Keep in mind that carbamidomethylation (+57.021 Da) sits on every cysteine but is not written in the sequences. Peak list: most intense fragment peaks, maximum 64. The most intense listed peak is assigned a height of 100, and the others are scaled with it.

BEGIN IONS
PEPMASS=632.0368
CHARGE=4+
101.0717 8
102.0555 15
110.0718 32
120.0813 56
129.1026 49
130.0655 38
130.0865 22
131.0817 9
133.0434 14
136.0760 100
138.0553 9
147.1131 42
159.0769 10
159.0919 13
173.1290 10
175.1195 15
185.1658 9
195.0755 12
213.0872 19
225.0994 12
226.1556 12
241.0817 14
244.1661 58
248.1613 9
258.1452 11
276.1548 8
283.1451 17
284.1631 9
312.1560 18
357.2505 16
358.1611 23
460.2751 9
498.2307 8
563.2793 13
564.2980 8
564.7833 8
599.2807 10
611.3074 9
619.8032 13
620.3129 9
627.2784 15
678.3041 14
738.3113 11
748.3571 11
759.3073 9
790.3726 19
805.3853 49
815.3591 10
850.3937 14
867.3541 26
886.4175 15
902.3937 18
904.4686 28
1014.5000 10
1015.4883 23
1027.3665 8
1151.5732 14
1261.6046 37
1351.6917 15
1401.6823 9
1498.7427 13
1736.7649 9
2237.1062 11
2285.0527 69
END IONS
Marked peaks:
- y1 +K, 147.1131
- y2 +P, 244.1661
- b10++, 564.7833
- y1-H2O, 129.1026
- y1-NH3, 130.0865
- y2-H2O, 226.1556
- imm. E, 102.0555
- imm. C(cam), 133.0434
- imm. Y, 136.0760
Candidate sequences:
  TTRPPYSVPEYDGNNAEETCPK [60%]

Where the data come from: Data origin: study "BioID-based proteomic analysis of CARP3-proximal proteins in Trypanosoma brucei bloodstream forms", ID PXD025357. The analysed material came from Trypanosoma brucei. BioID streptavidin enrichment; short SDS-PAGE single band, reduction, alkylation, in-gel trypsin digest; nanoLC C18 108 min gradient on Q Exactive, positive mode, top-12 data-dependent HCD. Recorded for this sample: material: cells; time: bloodstream form. Protein cleavage by trypsin. The mass spectrometer was Q Exactive. The peak lists were processed by MaxQuant, which moves fragments of known charge to their 1+ m/z.